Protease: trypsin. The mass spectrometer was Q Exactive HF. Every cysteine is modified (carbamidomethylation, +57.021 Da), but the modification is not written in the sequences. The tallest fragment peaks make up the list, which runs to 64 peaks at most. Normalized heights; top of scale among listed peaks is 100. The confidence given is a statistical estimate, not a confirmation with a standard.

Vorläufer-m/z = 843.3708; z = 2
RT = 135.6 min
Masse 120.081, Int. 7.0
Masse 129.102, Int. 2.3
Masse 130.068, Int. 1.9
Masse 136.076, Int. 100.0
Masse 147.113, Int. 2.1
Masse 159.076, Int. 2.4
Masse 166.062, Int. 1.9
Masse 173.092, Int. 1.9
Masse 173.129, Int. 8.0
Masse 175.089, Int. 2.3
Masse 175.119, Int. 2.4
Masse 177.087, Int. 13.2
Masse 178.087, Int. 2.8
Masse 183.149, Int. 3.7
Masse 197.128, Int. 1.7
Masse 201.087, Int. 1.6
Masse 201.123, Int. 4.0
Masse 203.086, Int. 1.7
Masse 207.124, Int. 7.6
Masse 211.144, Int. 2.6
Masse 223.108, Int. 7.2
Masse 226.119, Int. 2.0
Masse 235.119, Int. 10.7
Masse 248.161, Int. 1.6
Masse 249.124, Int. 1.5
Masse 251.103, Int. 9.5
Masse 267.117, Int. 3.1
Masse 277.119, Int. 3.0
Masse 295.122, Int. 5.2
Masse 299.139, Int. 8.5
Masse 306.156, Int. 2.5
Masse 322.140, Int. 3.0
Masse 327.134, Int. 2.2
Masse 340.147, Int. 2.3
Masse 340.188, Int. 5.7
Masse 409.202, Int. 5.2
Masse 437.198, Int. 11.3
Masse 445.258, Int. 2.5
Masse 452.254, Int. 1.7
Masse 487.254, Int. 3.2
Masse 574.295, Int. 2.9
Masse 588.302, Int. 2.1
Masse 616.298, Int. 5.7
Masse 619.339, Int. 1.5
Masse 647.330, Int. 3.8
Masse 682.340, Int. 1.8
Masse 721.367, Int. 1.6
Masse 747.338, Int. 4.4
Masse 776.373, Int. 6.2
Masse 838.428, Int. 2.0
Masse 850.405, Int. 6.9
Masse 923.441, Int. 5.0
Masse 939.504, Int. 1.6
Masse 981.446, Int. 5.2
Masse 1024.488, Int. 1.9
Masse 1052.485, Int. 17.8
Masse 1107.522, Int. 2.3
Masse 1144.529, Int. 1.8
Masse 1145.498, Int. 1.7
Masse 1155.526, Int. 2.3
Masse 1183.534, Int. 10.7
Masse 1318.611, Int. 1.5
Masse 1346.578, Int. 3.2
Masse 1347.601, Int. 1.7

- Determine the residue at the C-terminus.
  Alanine, i.e. A.

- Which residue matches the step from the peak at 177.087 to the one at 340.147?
  Subtraction gives 163.060, which matches the residue mass of tyrosine (Y) (163.063).

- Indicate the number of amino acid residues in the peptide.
  The peptide has 14 residues.

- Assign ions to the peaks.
  y2 +SA at 177.087 | y3 +Y at 340.147 | b2 +MA at 203.086 | b4 +PH at 437.198 | b6 +PL at 647.330 | b7 +E at 776.373 | b8 +F at 923.441 | b9 +E at 1052.485 | b10 +M at 1183.534 | b11 +Y at 1346.578 | y2-H2O at 159.076 | y3-H2O at 322.140 | a2 at 175.089 | a4 at 409.202 | a6 at 619.339 | a9 at 1024.488 | a10 at 1155.526 | internal PL-CO at 183.149 | internal PH-CO at 207.124 | internal PL at 211.144 | internal YS-CO at 223.108 | internal PH at 235.119 | internal EF-CO at 249.124 | internal YS at 251.103 | internal EF at 277.119 | internal YY-CO at 299.139 | internal APH at 306.156 | internal YY at 327.134 | internal PLE at 340.188 | internal PHPL at 445.258 | internal PLEF at 487.254 | internal PHPLE at 574.295 | internal PLEFE at 616.298 | internal PHPLEF at 721.367 | internal PLEFEM at 747.338 | immonium F at 120.081 | immonium Y at 136.076

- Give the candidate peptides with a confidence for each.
  MAPHPLEFEMYYSA - very high

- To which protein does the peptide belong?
  Glutamine synthetase (glnA, B4EZI4, Proteus mirabilis), residues 456 to 469.